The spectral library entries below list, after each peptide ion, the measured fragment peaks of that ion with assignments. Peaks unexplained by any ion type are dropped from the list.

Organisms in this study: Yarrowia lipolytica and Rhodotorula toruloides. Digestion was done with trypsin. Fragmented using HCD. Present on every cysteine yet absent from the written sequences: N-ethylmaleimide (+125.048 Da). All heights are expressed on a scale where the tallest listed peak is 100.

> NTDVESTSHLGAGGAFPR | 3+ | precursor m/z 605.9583
<peaks>
110.07,10 "H immonium"
129.07,4 "int GA"
188.10,25 "a2"
198.09,4 "b2-H2O"
199.07,6 "b2-NH3"
216.10,32 "b2"
217.08,4 "int TD"
272.17,4 "y2"
313.11,5 "b3-H2O"
314.10,5 "b3-NH3"
331.12,13 "b3"
402.20,2 "a4"
412.18,3 "b4-H2O"
419.24,3 "y3"
430.19,3 "b4"
477.20,3 "b9-H2O(2+)"
491.76,9 "y10(2+)"
535.28,5 "y11(2+)"
547.30,4 "y5"
585.80,7 "y12(2+)"
597.77,3 "b12-H2O(2+)"
599.96,26 "parent-H2O(3+)"
604.32,14 "y6"
629.32,35 "y13(2+)"
675.36,7 "y7"
684.84,21 "y14-H2O(2+)"
693.84,61 "y14(2+)"
732.38,51 "y8"
743.38,46 "y15(2+)"
791.88,9 "y16-H2O(2+)"
800.89,100 "y16(2+)"
842.40,3 "y17-H2O(2+)"
845.46,20 "y9"
851.41,11 "y17(2+)"
982.52,9 "y10"
1069.55,9 "y11"
1170.60,3 "y12"
</peaks>
Confidence in the match: almost certain

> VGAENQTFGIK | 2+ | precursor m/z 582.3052
<peaks>
120.08,13 "F immonium"
129.10,36 "a2"
130.09,14 "y1-NH3"
147.11,43 "y1"
157.10,48 "b2"
228.13,24 "b3"
260.19,11 "y2"
317.22,21 "y3"
464.28,16 "y4"
565.33,26 "y5"
693.40,25 "y6"
807.43,79 "y7"
936.46,62 "y8"
1007.51,31 "y9"
1064.53,100 "y10"
</peaks>
Confidence in the match: almost certain

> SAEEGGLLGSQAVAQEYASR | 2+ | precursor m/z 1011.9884
<peaks>
131.08,3 "a2"
159.08,4 "b2"
175.12,3 "y1"
244.09,2 "int EGG"
259.09,3 "int EE"
262.15,5 "y2"
288.12,6 "b3"
333.19,7 "y3"
357.17,2 "int EGGL"
417.16,4 "b4"
496.25,11 "y4"
513.19,9 "b6-H2O"
531.20,6 "b6"
608.26,2 "y5-NH3"
616.29,9 "a7"
625.29,9 "y5"
626.28,11 "b7-H2O"
644.29,14 "b7"
729.38,4 "a8"
753.35,13 "y6"
757.37,8 "b8"
796.38,3 "b9-H2O"
814.39,4 "b9"
824.39,38 "y7"
901.43,2 "b10"
923.46,17 "y8"
994.49,21 "y9"
1100.52,3 "b12"
1105.53,3 "y10-NH3"
1122.55,15 "y10"
1181.58,2 "b13-H2O"
1209.58,24 "y11"
1248.59,5 "y12-H2O"
1266.61,100 "y12"
1362.67,3 "y13-NH3"
1379.69,46 "y13"
1492.77,6 "y14"
1549.78,7 "y15"
1606.81,11 "y16"
</peaks>
Confidence in the match: almost certain

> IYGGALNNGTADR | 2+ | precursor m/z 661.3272
<peaks>
136.08,24 "Y immonium"
158.09,1 "y1-NH3"
175.12,10 "y1"
186.09,2 "int GGA"
221.09,2 "int YG"
228.13,1 "int LN"
249.16,47 "a2"
277.15,15 "b2"
278.11,5 "int YGG"
290.15,2 "y2"
299.17,4 "int ALN"
334.18,4 "b3"
349.15,8 "int YGGA"
361.18,3 "y3"
391.20,2 "b4"
430.72,2 "y8(2+)"
434.24,6 "a5"
462.23,8 "b5"
514.25,2 "y11-H2O(2+)"
514.74,1 "y11-NH3(2+)"
519.25,10 "y5"
523.25,5 "y11(2+)"
547.32,2 "a6"
575.32,1 "b6"
595.78,1 "y12-H2O(2+)"
596.27,3 "y12-NH3(2+)"
604.79,14 "y12(2+)"
633.30,12 "y6"
730.31,3 "y7-NH3"
747.34,31 "y7"
803.40,1 "b8"
843.40,2 "b9-NH3"
860.42,25 "b9"
931.46,8 "y9"
988.48,12 "y10"
1027.49,2 "y11-H2O"
1028.48,6 "y11-NH3"
1045.50,100 "y11"
1191.54,1 "y12-NH3"
1208.56,15 "y12"
</peaks>
Confidence in the match: almost certain